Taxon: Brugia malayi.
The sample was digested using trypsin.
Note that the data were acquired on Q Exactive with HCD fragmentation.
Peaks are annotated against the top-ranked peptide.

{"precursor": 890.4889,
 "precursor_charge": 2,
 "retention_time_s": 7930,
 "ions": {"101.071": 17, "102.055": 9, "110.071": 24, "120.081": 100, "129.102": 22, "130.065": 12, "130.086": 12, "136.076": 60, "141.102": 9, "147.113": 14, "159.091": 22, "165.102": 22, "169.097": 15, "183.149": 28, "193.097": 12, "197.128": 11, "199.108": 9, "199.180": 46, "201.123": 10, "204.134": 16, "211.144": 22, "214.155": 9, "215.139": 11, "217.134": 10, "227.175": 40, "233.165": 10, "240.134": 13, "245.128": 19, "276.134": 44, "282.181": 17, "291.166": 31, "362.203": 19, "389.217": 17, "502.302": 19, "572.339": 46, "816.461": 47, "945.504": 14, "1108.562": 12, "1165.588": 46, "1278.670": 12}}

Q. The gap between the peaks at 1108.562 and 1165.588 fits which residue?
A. Spacing 57.026 -> glycine (G), residue mass 57.021.

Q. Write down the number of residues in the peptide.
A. Residues: 16.

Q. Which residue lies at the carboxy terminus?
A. Lysine, K.

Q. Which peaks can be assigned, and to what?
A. 147.113 y1 +K | 204.134 y2 +G | 291.166 y3 +S | 362.203 y4 +A | 572.339 y6 +PL | 816.461 y8 +PF | 945.504 y9 +E | 1108.562 y10 +Y | 1165.588 y11 +G | 1278.670 y12 +L | 227.175 b2 +IL | 502.302 b4 +FQ | 129.102 y1-H2O | 130.086 y1-NH3 | 199.180 a2 | 183.149 int. PL-CO | 211.144 int. PL | 217.134 int. PF-CO | 245.128 int. PF | 276.134 int. FQ | 282.181 int. PLA | 389.217 int. LFQ | 101.071 Q immonium | 102.055 E immonium | 120.081 F immonium | 136.076 Y immonium

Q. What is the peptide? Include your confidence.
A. ILFQLGYEPFPLASGK
ID confidence: 0.99

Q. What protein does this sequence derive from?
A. BMA-MTCH-1, isoform c (Bma-mtch-1, A0A1I9G3L3), residues 43 to 58 (not unique: other genes encoding it, 1).

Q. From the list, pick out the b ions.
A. b2 and b4.

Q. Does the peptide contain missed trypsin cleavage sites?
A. It has none.

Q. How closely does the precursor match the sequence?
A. The m/z calculates to 890.4876, so the error is +1.4 ppm.